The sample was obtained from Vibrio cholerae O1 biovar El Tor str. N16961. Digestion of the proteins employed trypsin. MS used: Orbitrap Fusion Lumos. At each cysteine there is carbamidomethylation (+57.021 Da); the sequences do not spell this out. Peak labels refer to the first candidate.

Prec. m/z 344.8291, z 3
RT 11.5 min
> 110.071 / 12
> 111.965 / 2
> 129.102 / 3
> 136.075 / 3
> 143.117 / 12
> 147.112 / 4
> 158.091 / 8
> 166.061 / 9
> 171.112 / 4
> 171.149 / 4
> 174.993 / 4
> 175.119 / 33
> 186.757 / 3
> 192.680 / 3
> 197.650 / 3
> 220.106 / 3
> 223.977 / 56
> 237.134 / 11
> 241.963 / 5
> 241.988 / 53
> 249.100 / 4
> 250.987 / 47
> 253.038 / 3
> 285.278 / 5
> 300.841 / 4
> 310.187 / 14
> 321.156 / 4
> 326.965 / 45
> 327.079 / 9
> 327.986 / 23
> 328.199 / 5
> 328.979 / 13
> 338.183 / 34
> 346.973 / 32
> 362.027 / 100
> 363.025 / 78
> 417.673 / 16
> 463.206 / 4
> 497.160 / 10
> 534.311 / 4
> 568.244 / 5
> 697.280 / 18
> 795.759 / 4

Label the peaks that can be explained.
y_1 +R = 175.119; y_2 +Y = 338.183; y_5 +EDD = 697.280; y_6^2 +H = 417.673; y_1-NH3 = 158.091; y_2-NH3 = 321.156; a_2 = 171.149; imm(H) = 110.071; imm(Y) = 136.075

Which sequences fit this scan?
* VVHEDDYR [high, 99%]

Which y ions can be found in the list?
y1, y2, y5 and y6.